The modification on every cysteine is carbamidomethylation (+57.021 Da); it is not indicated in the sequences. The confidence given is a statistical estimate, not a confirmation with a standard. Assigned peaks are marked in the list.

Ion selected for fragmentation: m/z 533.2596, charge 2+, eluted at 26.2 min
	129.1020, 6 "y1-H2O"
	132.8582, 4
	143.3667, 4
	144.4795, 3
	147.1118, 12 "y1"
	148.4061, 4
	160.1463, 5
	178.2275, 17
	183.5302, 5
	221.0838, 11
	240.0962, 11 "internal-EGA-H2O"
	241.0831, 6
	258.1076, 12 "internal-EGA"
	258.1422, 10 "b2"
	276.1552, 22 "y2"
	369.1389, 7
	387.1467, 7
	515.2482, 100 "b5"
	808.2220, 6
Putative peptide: KEEGASTSEK 65%; anything else 35%
Measured neutral mass: 1064.505 Da

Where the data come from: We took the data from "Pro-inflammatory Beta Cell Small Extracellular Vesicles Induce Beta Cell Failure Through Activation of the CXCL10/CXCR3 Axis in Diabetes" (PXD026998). The origin of the sample is Mus musculus. The protease here was trypsin. The instrument in this experiment was Orbitrap Fusion Lumos; ions were fragmented by HCD.